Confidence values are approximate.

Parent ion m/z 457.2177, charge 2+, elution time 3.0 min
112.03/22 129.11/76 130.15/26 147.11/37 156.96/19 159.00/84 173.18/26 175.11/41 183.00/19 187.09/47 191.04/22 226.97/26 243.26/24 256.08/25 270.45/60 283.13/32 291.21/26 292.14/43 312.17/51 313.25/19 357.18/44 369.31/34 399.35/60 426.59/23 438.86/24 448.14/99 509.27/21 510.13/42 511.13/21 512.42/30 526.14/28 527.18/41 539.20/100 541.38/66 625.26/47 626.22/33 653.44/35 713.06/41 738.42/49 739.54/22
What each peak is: y1 (175.11); y2 (312.17); y3 (399.35); y4 (527.18); y5 (713.06); y5 2+ (357.18); y1-H2O (156.96); y4-H2O (509.27); b2-H2O (183.00); a2 (173.18); precursor-H2O 2+ (448.14); imm(W) (159.00)
Leading candidate: EAWQSHR
Match probability: 99%
Competing matches: -
Modified residues: none; Elemental formula: C39H56N14O12; Calculated mass: 912.4202 Da; Precursor mass error: +0.7 ppm; Explained intensity: 35%; Bonds covered: 5 of 6; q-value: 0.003; Neutral mass: 912.421 Da; Order not fixed by the main ion series: E1-A2

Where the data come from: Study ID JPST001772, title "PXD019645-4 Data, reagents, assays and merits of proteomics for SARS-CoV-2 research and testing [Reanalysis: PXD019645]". Cleaved with trypsin. Spectrometer: Orbitrap Fusion Lumos. Low-resolution MS/MS; allow 0.5 m/z on fragment masses.